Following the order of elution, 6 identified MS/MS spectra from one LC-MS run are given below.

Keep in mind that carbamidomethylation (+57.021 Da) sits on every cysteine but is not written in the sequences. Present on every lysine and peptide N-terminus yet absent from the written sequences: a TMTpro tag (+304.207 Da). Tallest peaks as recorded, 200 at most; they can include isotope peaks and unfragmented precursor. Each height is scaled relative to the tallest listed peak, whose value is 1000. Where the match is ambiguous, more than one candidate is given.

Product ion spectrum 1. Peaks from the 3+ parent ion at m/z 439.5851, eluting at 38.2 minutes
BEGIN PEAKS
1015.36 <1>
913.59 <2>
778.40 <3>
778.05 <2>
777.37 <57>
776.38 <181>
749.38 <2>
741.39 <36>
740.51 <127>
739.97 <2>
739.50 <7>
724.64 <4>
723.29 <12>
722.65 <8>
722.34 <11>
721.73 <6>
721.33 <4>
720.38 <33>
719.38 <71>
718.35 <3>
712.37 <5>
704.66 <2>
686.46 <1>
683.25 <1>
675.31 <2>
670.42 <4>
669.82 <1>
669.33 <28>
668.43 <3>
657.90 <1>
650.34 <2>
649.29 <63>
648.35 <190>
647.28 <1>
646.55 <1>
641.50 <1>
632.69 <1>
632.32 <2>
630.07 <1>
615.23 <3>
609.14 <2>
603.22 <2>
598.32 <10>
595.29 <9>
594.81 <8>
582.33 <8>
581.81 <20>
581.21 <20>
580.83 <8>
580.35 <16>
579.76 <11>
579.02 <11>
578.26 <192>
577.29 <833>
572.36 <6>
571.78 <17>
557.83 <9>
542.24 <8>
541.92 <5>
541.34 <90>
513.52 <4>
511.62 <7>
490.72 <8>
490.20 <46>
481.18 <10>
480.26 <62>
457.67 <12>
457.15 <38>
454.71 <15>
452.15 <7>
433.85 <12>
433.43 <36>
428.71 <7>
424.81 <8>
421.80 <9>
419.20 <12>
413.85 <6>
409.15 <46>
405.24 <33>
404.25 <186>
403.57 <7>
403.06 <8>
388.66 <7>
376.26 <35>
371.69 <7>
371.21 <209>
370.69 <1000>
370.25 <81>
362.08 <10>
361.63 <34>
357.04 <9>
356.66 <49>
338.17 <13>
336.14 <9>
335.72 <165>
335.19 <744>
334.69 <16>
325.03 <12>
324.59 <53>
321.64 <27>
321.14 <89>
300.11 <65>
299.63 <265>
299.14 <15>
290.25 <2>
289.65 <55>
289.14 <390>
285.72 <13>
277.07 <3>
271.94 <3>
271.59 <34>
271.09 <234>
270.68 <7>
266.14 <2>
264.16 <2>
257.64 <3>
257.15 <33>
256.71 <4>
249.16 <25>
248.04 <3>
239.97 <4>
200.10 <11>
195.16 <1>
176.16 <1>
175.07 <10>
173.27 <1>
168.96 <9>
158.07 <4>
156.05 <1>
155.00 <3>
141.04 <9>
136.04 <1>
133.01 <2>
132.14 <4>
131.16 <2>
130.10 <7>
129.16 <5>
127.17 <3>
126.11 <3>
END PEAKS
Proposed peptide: VHGAAPAAYR (confidence 99%)
PTMs: only the fixed ones
Monoisotopic mass: 1315.7322 Da
Bond coverage: 8 of 9
Neutral mass: 1315.733 Da
Marked peaks: 370.69 = b5++; 577.29 = y5; 335.19 = b4++; 289.14 = y5++; 299.63 = b3++; 271.09 = b2++; 578.26 = y5 13C; 648.35 = y6; 404.25 = b1; 776.38 = y8; 740.51 = b5; 541.34 = b2; 321.14 = y2-NH3; 719.38 = y7; 649.29 = y6 13C; 480.26 = y4; 777.37 = y8 13C; 324.59 = y6++; 490.20 = b8++; 409.15 = y3; 457.15 = y9++; 741.39 = b5 13C; 376.26 = a1; 720.38 = y7 13C; 405.24 = b1 13C; 669.33 = b4; 481.18 = y4 13C

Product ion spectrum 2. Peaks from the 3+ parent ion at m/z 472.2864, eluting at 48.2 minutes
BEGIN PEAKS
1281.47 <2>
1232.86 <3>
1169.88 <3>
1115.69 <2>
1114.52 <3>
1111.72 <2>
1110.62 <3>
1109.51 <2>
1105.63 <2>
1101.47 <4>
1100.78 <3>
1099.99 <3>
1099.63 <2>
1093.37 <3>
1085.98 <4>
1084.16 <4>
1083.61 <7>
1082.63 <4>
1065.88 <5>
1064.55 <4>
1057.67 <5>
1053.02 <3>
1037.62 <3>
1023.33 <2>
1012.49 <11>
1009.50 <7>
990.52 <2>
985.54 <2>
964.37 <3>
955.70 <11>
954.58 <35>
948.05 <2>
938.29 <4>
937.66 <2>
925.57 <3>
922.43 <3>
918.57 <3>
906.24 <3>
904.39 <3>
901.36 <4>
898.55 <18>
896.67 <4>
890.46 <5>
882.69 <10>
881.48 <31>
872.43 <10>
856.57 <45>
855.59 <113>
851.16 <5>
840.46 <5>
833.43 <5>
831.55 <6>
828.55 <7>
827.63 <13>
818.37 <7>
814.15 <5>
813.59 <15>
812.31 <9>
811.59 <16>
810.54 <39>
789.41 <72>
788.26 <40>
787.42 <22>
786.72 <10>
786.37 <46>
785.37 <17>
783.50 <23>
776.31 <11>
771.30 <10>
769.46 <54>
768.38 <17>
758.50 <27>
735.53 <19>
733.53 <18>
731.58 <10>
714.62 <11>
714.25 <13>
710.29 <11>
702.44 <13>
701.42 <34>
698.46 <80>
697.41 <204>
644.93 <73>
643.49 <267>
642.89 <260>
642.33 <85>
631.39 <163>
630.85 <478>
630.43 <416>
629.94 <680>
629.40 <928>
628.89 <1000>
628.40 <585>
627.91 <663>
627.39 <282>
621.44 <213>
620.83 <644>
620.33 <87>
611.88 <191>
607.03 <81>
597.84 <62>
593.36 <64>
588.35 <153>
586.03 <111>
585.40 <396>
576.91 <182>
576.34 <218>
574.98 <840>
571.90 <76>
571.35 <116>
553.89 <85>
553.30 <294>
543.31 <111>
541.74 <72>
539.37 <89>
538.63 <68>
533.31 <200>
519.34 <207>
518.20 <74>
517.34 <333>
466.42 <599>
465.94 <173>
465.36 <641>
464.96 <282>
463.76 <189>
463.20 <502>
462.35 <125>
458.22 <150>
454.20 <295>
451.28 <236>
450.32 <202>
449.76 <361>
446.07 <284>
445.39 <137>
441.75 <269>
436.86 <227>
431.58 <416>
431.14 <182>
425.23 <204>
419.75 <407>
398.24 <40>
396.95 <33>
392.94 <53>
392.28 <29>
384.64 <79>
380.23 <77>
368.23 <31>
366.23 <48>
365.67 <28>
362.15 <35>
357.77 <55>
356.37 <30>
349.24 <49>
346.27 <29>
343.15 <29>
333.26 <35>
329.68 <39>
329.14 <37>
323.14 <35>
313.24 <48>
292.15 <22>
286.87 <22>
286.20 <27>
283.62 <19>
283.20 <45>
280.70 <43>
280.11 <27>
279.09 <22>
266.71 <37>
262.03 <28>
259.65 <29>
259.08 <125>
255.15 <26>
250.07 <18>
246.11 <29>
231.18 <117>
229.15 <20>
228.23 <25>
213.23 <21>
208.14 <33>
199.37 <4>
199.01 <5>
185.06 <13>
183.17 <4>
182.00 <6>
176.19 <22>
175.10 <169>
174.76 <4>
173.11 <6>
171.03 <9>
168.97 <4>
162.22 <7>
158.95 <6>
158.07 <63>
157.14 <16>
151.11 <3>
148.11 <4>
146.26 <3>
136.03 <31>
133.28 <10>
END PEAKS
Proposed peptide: RVPGLAPSSAR (confidence 99%)
PTMs: only the fixed ones
Monoisotopic mass: 1413.8377 Da
Bond coverage: 9 of 10
Neutral mass: 1413.837 Da
Marked peaks: 629.40 = a3; 620.83 = b10++; 585.40 = b9++; 449.76 = b6++; 517.34 = y5; 576.34 = b9-H2O++; 697.41 = b4-NH3; 611.88 = b10-H2O++; 175.10 = y1; 588.35 = y6; 259.08 = y5++; 231.18 = b1++; 855.59 = y9; 543.31 = b2-NH3; 698.46 = b4-NH3 13C; 518.20 = y5 13C; 856.57 = y9 13C; 333.26 = y3; 954.58 = y10; 701.42 = y7; 246.11 = y2; 758.50 = y8; 702.44 = y7 13C; 955.70 = y10 13C

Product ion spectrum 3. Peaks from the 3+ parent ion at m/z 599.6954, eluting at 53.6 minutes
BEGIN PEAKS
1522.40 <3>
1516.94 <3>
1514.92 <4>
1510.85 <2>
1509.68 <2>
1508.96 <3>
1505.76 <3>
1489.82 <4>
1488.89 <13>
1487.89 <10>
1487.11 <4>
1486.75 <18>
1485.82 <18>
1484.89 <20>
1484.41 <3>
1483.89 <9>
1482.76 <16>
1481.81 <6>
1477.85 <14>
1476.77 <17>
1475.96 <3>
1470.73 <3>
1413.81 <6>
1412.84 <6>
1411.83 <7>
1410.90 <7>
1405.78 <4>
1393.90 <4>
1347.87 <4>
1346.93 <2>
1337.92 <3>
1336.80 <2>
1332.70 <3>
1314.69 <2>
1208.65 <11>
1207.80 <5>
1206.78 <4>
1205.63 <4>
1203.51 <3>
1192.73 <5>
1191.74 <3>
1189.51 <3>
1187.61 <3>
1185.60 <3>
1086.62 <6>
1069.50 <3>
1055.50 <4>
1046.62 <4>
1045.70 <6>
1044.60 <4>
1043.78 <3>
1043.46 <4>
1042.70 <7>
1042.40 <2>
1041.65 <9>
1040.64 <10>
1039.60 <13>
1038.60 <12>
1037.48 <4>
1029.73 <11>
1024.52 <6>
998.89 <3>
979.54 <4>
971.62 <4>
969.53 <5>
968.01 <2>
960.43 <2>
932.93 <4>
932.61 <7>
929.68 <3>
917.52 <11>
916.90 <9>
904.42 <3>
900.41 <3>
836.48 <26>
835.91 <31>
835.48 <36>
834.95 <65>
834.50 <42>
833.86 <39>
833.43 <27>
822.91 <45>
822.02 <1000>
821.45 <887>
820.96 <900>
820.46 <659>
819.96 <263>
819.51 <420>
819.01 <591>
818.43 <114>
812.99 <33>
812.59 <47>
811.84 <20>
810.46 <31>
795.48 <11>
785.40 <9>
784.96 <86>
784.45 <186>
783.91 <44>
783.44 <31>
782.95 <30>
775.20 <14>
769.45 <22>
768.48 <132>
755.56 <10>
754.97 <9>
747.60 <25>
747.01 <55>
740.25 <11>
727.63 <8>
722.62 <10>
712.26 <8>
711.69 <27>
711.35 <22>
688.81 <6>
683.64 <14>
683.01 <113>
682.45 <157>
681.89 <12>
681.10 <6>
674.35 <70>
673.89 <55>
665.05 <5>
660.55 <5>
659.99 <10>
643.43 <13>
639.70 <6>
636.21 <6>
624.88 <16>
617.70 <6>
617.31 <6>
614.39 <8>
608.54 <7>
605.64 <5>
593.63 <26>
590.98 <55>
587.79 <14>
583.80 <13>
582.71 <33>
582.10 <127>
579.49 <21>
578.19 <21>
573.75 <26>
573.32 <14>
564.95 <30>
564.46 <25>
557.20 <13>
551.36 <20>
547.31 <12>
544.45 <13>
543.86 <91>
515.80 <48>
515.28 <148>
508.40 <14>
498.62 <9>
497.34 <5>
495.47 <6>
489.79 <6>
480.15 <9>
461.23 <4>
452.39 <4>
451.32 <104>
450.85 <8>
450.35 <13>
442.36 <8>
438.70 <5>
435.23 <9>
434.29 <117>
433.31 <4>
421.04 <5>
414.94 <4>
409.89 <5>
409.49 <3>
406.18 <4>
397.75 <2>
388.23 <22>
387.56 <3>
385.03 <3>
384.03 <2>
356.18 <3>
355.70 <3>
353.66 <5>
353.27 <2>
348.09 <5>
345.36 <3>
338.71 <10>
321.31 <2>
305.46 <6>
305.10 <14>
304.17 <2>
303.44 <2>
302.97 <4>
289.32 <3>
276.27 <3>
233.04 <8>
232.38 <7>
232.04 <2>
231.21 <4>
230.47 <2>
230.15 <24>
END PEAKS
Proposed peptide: EYKGPYK (confidence 90%)
PTMs: only the fixed ones
Monoisotopic mass: 1796.0654 Da
Bond coverage: 4 of 6
Neutral mass: 1796.064 Da
Marked peaks: 682.45 = y6++; 515.28 = b3++; 768.48 = y4; 434.29 = b1; 451.32 = y1; 543.86 = b4++; 711.35 = y3; 769.45 = y4 13C; 435.23 = b1 13C; 452.39 = y1 13C

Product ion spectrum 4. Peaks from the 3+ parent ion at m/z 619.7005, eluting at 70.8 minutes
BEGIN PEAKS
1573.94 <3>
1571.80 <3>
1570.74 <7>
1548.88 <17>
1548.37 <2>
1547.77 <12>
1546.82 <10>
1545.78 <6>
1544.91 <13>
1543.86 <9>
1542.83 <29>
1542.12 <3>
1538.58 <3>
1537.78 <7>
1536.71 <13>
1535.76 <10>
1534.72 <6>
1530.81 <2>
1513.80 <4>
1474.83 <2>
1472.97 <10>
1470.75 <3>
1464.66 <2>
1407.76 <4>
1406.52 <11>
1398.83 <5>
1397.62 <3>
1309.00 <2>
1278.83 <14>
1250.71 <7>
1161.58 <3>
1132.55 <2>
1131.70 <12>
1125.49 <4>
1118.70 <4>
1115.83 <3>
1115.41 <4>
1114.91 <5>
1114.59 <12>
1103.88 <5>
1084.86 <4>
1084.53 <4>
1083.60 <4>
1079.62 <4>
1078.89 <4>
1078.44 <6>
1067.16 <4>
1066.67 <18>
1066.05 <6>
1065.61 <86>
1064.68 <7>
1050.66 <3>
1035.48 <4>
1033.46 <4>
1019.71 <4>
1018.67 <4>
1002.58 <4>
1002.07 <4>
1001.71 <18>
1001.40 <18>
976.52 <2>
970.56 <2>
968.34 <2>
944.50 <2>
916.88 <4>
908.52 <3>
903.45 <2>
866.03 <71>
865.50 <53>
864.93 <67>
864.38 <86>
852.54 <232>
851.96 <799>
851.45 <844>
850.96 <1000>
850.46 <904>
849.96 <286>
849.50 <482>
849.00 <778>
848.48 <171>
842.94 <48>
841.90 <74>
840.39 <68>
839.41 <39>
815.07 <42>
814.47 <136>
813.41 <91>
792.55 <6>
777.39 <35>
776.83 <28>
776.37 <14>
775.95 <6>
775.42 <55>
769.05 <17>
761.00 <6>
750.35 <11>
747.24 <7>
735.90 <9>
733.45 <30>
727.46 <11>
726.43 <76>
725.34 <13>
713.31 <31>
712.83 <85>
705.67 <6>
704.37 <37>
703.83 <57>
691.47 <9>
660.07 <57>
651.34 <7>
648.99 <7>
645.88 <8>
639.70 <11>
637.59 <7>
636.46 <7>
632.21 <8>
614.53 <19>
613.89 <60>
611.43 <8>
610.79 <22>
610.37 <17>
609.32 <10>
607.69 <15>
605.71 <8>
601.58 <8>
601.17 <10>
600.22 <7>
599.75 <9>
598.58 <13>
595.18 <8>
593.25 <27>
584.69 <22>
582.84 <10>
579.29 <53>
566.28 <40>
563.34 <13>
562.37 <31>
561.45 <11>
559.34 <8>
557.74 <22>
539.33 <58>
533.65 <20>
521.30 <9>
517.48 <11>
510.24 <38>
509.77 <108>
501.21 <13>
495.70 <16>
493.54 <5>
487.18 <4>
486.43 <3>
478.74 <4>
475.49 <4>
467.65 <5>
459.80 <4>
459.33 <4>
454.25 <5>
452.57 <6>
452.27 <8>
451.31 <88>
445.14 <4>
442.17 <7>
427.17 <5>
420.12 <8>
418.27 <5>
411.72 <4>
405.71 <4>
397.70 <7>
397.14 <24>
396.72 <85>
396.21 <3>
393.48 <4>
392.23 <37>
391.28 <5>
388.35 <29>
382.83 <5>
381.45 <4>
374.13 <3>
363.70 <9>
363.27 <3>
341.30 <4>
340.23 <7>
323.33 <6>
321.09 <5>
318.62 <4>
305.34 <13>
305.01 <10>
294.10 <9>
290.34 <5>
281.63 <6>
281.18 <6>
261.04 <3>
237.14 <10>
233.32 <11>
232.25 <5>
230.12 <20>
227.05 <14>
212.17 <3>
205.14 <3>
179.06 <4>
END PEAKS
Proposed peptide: SFPRPEIFQK (confidence 90%)
PTMs: only the fixed ones
Monoisotopic mass: 1856.0805 Da
Bond coverage: 7 of 9
Neutral mass: 1856.080 Da
Marked peaks: 509.77 = b6++; 451.31 = y1; 1065.61 = y6; 396.72 = b4++; 726.43 = y3; 613.89 = prec-H2O+++; 539.33 = b2; 660.07 = y8++; 703.83 = b9++; 775.42 = b4-NH3; 579.29 = y2; 566.28 = b7++; 839.41 = y4; 392.23 = b1; 562.37 = y2-NH3; 733.45 = y9++; 563.34 = y2-NH3 13C; 727.46 = y3 13C; 452.27 = y1 13C

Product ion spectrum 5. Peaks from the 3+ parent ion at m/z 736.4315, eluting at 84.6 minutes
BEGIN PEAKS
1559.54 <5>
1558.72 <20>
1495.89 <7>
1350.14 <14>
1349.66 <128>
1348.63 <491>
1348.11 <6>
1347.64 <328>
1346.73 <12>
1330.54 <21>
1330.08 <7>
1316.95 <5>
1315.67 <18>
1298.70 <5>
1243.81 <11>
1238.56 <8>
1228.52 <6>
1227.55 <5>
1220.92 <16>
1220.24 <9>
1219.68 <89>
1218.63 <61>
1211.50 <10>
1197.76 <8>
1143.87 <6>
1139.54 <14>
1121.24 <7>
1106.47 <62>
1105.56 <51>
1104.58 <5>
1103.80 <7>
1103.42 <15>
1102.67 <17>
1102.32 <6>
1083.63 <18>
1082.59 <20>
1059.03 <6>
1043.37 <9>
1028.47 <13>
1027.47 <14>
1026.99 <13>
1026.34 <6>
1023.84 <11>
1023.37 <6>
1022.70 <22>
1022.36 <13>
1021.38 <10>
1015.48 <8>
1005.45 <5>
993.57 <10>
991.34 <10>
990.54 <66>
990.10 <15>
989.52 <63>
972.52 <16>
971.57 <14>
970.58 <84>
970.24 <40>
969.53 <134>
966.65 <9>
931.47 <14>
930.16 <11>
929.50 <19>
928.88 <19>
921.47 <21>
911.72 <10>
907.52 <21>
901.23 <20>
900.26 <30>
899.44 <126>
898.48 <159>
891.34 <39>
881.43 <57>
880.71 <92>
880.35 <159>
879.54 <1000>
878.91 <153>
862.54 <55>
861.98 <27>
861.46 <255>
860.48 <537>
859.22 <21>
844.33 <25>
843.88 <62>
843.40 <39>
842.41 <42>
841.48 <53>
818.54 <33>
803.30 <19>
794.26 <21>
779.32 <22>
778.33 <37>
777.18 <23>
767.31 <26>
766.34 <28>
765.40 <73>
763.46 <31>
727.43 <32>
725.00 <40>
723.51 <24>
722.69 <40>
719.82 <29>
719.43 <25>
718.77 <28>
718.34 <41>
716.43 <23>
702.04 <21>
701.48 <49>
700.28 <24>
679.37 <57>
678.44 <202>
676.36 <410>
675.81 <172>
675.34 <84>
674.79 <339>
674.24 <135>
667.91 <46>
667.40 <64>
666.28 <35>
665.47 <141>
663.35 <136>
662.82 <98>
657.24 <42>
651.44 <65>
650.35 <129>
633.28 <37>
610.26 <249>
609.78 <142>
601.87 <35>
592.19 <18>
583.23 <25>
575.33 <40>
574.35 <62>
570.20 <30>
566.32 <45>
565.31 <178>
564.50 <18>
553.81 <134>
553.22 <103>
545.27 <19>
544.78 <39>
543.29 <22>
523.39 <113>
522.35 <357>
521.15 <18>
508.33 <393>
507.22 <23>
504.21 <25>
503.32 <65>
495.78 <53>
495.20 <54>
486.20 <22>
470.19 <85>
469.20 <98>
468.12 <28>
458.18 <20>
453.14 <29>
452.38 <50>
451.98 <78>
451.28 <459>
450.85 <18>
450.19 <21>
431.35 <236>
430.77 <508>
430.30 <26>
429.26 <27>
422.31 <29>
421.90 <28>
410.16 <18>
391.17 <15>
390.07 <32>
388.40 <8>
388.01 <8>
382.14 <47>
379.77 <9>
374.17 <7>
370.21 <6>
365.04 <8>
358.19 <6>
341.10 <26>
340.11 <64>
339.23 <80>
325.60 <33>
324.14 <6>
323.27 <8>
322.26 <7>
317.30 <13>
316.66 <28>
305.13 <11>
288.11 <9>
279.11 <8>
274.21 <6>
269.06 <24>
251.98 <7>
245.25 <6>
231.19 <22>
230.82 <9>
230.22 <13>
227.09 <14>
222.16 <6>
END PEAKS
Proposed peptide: VDGTTIQLSEPPTLK (confidence 85%); else something else (confidence 15%)
PTMs: only the fixed ones
Monoisotopic mass: 2206.2706 Da
Bond coverage: 6 of 14
Neutral mass: 2206.273 Da
Marked peaks: 430.77 = y5++; 1348.63 = b10; 451.28 = y1; 674.79 = b10++; 610.26 = b9++; 878.91 = b14++; 665.47 = y3; 650.35 = y9-NH3++ or y9-H2O++; 1349.66 = b10 13C; 1219.68 = b9; 841.48 = y5-H2O; 891.34 = b6; 778.33 = b5; 666.28 = y3 13C; 779.32 = b5 13C

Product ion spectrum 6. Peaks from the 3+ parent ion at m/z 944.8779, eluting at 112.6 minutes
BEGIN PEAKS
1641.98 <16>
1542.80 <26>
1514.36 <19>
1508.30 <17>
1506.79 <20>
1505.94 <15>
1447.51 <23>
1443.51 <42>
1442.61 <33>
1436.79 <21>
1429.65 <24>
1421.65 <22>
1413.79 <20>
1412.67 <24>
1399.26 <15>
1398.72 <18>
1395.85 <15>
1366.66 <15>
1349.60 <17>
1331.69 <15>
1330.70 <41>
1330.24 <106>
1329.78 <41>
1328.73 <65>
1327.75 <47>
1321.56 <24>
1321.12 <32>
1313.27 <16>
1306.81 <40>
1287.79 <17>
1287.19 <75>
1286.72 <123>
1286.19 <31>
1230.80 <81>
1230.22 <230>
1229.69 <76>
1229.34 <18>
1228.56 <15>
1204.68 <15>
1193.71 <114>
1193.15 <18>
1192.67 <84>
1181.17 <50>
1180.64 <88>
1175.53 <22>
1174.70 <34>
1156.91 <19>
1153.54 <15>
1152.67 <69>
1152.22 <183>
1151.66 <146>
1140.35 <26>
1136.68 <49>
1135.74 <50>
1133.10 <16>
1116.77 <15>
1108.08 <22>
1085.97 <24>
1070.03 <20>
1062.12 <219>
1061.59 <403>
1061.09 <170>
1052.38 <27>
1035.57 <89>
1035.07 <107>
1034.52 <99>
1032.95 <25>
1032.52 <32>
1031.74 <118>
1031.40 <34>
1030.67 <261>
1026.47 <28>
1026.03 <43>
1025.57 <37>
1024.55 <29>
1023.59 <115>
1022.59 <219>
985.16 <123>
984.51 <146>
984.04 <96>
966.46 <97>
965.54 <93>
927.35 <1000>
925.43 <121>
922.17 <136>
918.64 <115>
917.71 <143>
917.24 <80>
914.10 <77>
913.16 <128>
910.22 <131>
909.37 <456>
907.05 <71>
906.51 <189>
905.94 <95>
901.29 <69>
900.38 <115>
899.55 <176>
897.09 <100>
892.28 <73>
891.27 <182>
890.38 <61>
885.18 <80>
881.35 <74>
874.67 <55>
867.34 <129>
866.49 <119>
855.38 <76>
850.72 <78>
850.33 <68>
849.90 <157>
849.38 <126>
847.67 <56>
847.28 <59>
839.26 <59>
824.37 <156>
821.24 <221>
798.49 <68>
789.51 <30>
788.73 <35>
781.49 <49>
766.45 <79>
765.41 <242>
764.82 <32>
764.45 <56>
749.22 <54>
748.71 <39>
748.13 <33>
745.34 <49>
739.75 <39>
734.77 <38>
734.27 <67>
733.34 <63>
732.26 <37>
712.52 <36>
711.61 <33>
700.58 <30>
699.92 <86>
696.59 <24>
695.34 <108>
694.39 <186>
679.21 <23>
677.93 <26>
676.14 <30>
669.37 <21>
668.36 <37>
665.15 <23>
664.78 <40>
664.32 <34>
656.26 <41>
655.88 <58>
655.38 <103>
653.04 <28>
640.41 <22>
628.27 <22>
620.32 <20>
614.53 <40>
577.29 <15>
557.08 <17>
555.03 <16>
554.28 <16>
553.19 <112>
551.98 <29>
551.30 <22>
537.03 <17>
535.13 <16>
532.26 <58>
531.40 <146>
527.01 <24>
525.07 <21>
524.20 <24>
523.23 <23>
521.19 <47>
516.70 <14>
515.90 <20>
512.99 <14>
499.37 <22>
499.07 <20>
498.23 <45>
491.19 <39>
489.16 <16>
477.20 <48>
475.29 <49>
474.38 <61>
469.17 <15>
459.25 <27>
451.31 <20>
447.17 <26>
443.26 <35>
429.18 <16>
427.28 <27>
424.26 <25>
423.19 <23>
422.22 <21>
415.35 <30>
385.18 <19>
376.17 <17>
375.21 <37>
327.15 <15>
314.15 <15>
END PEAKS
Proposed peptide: GIEAEILPTVAELGIGVTAYGVLSR (confidence 90%)
PTMs: only the fixed ones
Monoisotopic mass: 2831.5969 Da
Bond coverage: 15 of 24
Neutral mass: 2831.612 Da
Marked peaks: 1061.59 = b19-H2O++ or b19-NH3++; 1030.67 = b7; 765.41 = y7; 821.24 = b13++; 1022.59 = y10; 906.51 = b15++; 694.39 = y6; 899.55 = b6-H2O; 849.90 = b14++; 984.51 = b17++; 1151.66 = b20++; 531.40 = y5; 917.71 = b6; 1286.72 = b23++; 866.49 = y8; 900.38 = b6-H2O 13C; 1023.59 = y10 13C; 695.34 = y6 13C; 1035.07 = b18++; 1330.24 = b24++; 897.09 = b15-H2O++; 965.54 = y9; 1180.64 = b21++; 1192.67 = y12; 766.45 = y7 13C; 474.38 = y4; 532.26 = y5 13C; 1135.74 = y11; 1327.75 = b10; 375.21 = y3

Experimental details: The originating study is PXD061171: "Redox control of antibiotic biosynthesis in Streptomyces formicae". Material from Streptomyces formicae was analysed. Experimental condition: material: whole-cell biomass; medium: SFM agar; time: 5 days growth. Digestion: trypsin. Instrument and fragmentation method: Orbitrap Eclipse, CID. Fragments were measured at unit resolution, so match them within 0.5 m/z.